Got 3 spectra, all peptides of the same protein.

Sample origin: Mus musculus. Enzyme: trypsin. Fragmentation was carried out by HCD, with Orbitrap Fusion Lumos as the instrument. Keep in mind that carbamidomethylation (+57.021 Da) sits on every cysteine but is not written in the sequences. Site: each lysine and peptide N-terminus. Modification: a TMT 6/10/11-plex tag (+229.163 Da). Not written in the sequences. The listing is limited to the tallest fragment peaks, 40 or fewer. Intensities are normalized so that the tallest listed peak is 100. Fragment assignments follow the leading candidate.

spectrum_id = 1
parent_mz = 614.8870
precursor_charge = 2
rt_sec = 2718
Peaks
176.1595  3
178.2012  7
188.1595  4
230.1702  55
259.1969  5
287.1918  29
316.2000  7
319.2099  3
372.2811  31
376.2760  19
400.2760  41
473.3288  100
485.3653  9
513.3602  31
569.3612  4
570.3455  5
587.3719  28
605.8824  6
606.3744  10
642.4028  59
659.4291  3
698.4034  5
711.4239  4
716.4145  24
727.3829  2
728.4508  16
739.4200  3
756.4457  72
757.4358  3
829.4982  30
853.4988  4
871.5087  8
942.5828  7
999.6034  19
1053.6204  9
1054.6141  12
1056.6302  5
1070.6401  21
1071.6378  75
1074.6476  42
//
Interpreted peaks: whole tag (230.1702) | a1 (259.1969) | b1 (287.1918) | a2 (372.2811) | y1 (376.2760) | b2 (400.2760) | y2 (473.3288) | a3 (485.3653) | b3 (513.3602) | y3-H2O (569.3612) | y3-NH3 (570.3455) | y3 (587.3719) | precursor-H2O++ (605.8824) | precursor-NH3++ (606.3744) | b4 (642.4028) | y4-H2O (698.4034) | y4 (716.4145) | a5 (728.4508) | b5-NH3 (739.4200) | b5 (756.4457) | y5 (829.4982) | b6 (853.4988) | y6 (942.5828)
Candidate: GILENPK (confident, 99%)

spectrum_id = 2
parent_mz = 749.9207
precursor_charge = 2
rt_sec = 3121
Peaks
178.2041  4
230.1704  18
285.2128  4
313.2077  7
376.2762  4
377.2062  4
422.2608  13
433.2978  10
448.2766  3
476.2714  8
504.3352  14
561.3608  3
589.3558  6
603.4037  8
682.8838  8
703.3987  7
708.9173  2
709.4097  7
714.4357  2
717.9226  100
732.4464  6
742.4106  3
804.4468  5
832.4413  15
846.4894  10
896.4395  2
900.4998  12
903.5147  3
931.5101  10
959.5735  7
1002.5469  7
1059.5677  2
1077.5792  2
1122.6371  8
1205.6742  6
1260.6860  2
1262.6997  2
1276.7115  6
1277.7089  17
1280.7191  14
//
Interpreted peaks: whole tag (230.1704) | y1 (376.2762) | b1 (377.2062) | y2 (433.2978) | b2-CH4SO (476.2714) | y3 (504.3352) | b3-CH4SO (589.3558) | y4 (603.4037) | b4-CH4SO (703.3987) | y5-H2O (714.4357) | precursor-CH4SO++ (717.9226) | y5 (732.4464) | b5-CH4SO (832.4413) | y6 (846.4894) | b5 (896.4395) | b6-CH4SO (931.5101) | y7 (959.5735) | b7-CH4SO (1002.5469) | b8-CH4SO (1059.5677) | y8 (1122.6371)
Candidate: M[+15.9949]YLNEVAGK (confident, 99%)

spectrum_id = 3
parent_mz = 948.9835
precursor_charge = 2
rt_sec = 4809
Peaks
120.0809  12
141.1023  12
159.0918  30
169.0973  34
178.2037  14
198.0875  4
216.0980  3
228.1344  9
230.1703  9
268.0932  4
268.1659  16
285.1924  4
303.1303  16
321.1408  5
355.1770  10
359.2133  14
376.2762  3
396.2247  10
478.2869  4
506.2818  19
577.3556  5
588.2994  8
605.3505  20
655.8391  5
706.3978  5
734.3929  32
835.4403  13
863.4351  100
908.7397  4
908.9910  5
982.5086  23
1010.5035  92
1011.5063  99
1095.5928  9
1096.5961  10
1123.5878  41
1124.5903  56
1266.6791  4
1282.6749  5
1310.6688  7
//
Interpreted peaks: Imm-F (120.0809) | internal PA-CO (141.1023) | Imm-W (159.0918) | internal PA (169.0973) | internal QS-H2O (198.0875) | internal QS (216.0980) | internal VQ (228.1344) | whole tag (230.1703) | internal PAV (268.1659) | y3-H2O (303.1303) | y3 (321.1408) | internal WPA (355.1770) | b1 (359.2133) | internal PAVQ (396.2247) | a2 (478.2869) | b2 (506.2818) | a3 (577.3556) | y6 (588.2994) | b3 (605.3505) | a4 (706.3978) | b4 (734.3929) | a5 (835.4403) | b5 (863.4351) | a6 (982.5086) | b6 (1010.5035) | b6 M+1 (1011.5063) | a7 (1095.5928) | a7 M+1 (1096.5961) | b7 (1123.5878) | b7 M+1 (1124.5903)
Candidate: EFVEEFIWPAVQSS (confident, 99%)

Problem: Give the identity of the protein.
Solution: Argininosuccinate synthase (Ass1, P16460).

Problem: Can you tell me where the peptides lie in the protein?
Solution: EFVEEFIWPAVQSS (67-80), GILENPK (193-199), MYLNEVAGK (252-260).

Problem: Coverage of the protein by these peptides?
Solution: 7% of the protein: 30 of 412 residues.